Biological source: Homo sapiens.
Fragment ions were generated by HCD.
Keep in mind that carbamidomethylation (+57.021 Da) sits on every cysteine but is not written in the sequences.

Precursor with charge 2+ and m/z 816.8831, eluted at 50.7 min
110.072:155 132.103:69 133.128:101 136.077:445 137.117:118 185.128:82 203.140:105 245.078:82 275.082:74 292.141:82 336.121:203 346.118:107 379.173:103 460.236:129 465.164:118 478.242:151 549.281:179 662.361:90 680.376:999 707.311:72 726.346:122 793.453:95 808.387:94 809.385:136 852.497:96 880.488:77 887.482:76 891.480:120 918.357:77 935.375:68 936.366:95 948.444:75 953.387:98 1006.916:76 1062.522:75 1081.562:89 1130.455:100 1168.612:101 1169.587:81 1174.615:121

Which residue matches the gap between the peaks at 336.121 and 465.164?
Gap: 129.043 | Match: glutamate (E) | Residue mass: 129.043

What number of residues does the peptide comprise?
A total of 16 residues.

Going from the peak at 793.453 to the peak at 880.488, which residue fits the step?
Spacing 87.035 -> serine (S), residue mass 87.032.

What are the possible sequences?
YGDESSNSLPGHSVAL
Match probability: 0.99
Not ruled out: none

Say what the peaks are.
  680.376 y7
  136.077 imm Y
  336.121 b3
  549.281 internal PGHSVA
  110.072 imm H
  478.242 internal PGHSV
  726.346 y15-H2O^2+
  465.164 b4
  203.140 y2
  379.173 internal PGHS
  1168.612 y12
  953.387 b9
  936.366 b9-NH3
  793.453 y8
  662.361 y7-H2O
  1081.562 y11
  245.078 internal DE
  292.141 internal PGH
  185.128 y2-H2O
  880.488 y9
  707.311 b14-NH3^2+
  132.103 y1
  935.375 b9-H2O

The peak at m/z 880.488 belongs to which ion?
m/z 880.488 is y9: the last 9 residues (SLPGHSVAL), charge 1+.

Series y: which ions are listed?
y1, y2, y7, y8, y9, y11 and y12.

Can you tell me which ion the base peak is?
The m/z 680.376 peak is y7, meaning the last 7 residues (PGHSVAL), charge 1+.